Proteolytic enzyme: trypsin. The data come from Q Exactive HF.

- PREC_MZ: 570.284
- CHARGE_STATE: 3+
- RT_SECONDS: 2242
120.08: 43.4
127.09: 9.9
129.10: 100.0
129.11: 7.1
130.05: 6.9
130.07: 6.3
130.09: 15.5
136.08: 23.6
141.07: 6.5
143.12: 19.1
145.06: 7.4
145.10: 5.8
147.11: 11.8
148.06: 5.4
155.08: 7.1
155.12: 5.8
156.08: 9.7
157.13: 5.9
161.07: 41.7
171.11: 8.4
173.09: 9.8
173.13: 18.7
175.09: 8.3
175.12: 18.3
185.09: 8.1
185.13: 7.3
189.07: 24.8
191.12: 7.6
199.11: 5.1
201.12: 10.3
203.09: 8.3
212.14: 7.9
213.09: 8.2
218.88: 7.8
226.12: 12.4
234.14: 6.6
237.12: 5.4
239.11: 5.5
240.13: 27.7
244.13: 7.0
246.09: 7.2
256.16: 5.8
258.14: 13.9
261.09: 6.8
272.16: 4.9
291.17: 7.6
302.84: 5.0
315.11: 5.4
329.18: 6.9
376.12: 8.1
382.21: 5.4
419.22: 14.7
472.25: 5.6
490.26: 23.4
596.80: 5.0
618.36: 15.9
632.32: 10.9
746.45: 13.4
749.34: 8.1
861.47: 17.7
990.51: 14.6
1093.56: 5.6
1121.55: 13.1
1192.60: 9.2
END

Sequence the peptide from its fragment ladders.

For the precursor at m/z 570.284 in charge state 3+, the neutral mass is 1707.830 Da.

From the C-terminus, the y series, with water plus one proton (19.018) as its origin:
y1 147.11: +128.09 = K
y2 234.14: +87.03 = S
y3 291.17: +57.03 = G
y ion 419.22: +128.05 = a gap (could be Q, or A + G, in either order)
y ion 490.26: +71.04 = A
y ion 618.36: +128.10 = K
y ion 746.45: +128.09 = K
y ion 861.47: +115.02 = D
y ion 990.51: +129.04 = E
y ion 1121.55: +131.04 = M
y ion 1192.60: +71.05 = A
Final y -> MH+: 516.24 = a stretch that the mass alone does not identify

The b-ion series, read from the N-terminus, with a start of 1.007 (one proton):
b2 189.07: +188.06 = a gap (could be G + M, or S + T, in either order)
b3 246.09: +57.02 = G

b 246.09 plus y 1192.60 differs from the neutral mass plus two protons by 271.15 = a stretch that the mass alone does not identify

Sequence with mass gaps: {188.06}G{271.15}AMEDKKA{128.05}GSK.

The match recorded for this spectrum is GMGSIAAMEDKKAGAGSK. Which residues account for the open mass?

188.06 Da is GM, whose residues add up to 188.062.
271.15 Da is SIA, whose residues add up to 271.153.
128.05 Da is GA, whose residues add up to 128.059.
Whole peptide: calculated 1707.828 Da, measured 1707.830.

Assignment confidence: confident, 99%
Matched peaks: y1 = 147.11, y2 = 234.14, y3 = 291.17, y5 = 419.22, y6 = 490.26, y7 = 618.36, y8 = 746.45, y9 = 861.47, y10 = 990.51, y11 = 1121.55, y12 = 1192.60, y12 2+ = 596.80, y13 2+ = 632.32, b2 = 189.07, b3 = 246.09, y1-H2O = 129.10, y1-NH3 = 130.09, y4-NH3 2+ = 173.09, y6-H2O = 472.25, y6-NH3 2+ = 237.12, b4-H2O = 315.11, a2 = 161.07, internal GSI-H2O = 240.13, internal IAA = 256.16, internal GSI = 258.14, internal SIA = 272.16, internal GSIA = 329.18, internal MED = 376.12